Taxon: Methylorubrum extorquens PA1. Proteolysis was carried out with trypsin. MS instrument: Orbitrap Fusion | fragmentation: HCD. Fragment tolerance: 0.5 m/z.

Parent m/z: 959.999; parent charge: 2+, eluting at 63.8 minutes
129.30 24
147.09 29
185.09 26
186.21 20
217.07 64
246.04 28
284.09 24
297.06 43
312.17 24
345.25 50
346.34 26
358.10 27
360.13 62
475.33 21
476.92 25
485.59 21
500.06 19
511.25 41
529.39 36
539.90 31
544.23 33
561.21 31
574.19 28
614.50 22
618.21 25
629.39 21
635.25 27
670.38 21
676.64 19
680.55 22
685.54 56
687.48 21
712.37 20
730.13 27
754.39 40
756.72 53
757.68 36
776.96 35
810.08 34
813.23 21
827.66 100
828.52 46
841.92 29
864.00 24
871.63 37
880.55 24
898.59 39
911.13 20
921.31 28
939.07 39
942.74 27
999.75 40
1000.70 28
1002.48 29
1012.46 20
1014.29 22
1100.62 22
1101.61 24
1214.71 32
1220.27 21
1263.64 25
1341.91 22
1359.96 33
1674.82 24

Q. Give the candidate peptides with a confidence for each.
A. MLDSNGSNTTAAAGVALVVK
Reliability: 99%

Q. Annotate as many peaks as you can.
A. y1 = 147.09; a2 = 217.07; y3 = 345.25; b3 = 360.13; y5 = 529.39; b5-NH3 = 544.23; b5 = 561.21; b6 = 618.21; y7 = 685.54; y9 = 827.66; y9 M+1 = 828.52; y10-H2O = 880.55; y10 = 898.59; y11 = 999.75; y11 M+1 = 1000.70; y12 = 1100.62; y13 = 1214.71; y18 = 1674.82

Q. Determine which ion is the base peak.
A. What appears at m/z 827.66 is y9, namely the last 9 residues (AAGVALVVK), charge 1+.

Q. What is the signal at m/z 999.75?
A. The peak at m/z 999.75 is assigned to y11, which represents the last 11 residues (TAAAGVALVVK), charge 1+.

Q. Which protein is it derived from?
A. Methylenetetrahydrofolate dehydrogenase (mtdA, A0A1P8QVR4), residues 93 to 112 (other genes whose proteins hold it: 1).